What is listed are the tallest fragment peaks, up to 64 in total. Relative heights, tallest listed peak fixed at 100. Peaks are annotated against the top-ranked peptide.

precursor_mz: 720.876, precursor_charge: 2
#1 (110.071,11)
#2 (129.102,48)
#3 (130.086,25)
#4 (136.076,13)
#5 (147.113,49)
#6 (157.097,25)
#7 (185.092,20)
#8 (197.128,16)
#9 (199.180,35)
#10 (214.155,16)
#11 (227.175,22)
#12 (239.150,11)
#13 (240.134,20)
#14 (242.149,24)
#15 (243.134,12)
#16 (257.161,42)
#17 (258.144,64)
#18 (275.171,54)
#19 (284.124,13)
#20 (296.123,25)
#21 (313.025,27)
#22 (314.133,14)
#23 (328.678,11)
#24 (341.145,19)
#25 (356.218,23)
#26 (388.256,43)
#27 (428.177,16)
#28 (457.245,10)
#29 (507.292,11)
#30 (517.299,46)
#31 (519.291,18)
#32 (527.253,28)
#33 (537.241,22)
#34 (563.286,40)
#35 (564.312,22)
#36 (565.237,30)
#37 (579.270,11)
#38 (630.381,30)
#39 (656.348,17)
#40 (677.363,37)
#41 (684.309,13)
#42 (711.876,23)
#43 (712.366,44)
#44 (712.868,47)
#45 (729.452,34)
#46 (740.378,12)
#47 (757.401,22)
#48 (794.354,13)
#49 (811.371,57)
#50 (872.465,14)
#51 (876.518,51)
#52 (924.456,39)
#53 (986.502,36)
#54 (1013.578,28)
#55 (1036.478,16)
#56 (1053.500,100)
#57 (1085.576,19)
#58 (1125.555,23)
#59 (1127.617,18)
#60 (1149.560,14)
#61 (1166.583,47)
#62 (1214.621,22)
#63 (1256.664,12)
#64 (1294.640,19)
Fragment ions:
y1: 147.113
y2: 275.171
y3: 388.256
y4: 517.299
y5: 630.381
y6: 729.452
y7: 876.518
y8: 1013.578
y8(2+): 507.292
y9: 1127.617
y9(2+): 564.312
y10: 1256.664
y11(2+): 677.363
b2: 185.092
b3: 314.133
b4: 428.177
b5: 565.237
b7: 811.371
b8: 924.456
b9: 1053.500
b9(2+): 527.253
b10: 1166.583
b11: 1294.640
y1-H2O: 129.102
y1-NH3: 130.086
y2-H2O: 257.161
y2-NH3: 258.144
b3-H2O: 296.123
b7-NH3: 794.354
b9-NH3: 1036.478
b10-NH3: 1149.560
a2: 157.097
a5: 537.241
precursor-H2O(2+): 711.876
precursor-NH3(2+): 712.366
int IQ-CO: 214.155
int IQ: 242.149
int IE: 243.134
int PEN: 341.145
int IEI: 356.218
immonium H: 110.071
precursor-NH3(2+) 13C: 712.868
Top hit: SPENHFVIEIQK, probability 0.99
Molecular formula: C65H101N17O20; Species: Homo sapiens; Measured neutral mass: 1439.737 Da

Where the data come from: The biological source of the sample is Homo sapiens. Peptide fragmentation: HCD.